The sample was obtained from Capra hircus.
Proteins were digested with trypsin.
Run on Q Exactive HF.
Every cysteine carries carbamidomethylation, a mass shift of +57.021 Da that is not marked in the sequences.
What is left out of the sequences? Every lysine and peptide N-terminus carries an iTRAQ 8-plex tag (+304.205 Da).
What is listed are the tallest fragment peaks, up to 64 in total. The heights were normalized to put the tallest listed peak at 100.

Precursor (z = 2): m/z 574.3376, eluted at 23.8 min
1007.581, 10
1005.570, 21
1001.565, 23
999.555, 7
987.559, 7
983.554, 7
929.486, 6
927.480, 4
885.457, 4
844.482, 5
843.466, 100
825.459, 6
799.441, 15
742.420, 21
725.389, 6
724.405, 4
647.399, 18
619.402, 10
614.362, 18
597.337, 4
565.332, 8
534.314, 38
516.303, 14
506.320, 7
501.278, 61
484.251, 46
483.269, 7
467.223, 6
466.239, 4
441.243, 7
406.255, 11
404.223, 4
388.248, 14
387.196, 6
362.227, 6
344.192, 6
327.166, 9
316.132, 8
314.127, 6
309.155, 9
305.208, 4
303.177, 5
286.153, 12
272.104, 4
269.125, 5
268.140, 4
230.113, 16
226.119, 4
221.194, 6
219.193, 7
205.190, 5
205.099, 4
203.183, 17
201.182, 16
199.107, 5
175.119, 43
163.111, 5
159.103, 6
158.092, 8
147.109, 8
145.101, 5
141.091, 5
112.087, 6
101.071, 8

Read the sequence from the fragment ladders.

For precursor m/z 574.3376 and charge 2+: neutral mass 1146.661 Da.

y ions: C-terminus first, starting mass water plus a proton (19.018):
y1 175.119: +156.101 = R
y2 303.177: +128.058 = Q
y3 404.223: +101.046 = T
y4 501.278: +97.055 = P
y5 614.362: +113.084 = L/I
y6 742.420: +128.058 = Q
The whole peptide (MH+) lies 405.25 above the last y ion, matching T with the terminal +304.21

b-ion series, N-terminus onward, starting at 1.007 (a proton):
b2 534.314: +533.307 = possibly Q + T, after taking off the terminal +304.21 (order not shown)
b3 647.399: +113.085 = L/I

The matched sequence, TQIPTQR, has a theoretical mass of 1146.666 Da. The ladders do not distinguish L from I.

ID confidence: 0.99
Peak labels: {"101.071": "Q immonium", "112.087": "R-NH3 immonium", "158.092": "y1-NH3", "175.119": "y1", "199.107": "int. PT", "230.113": "int. TQ", "286.153": "y2-NH3", "303.177": "y2", "309.155": "int. PTQ-H2O", "327.166": "int. PTQ", "387.196": "y3-NH3", "404.223": "y3", "483.269": "y4-H2O", "484.251": "y4-NH3", "501.278": "y4", "506.320": "a2", "516.303": "b2-H2O", "534.314": "b2", "565.332": "parent-H2O²⁺", "597.337": "y5-NH3", "614.362": "y5", "619.402": "a3", "647.399": "b3", "724.405": "y6-H2O", "725.389": "y6-NH3", "742.420": "y6"}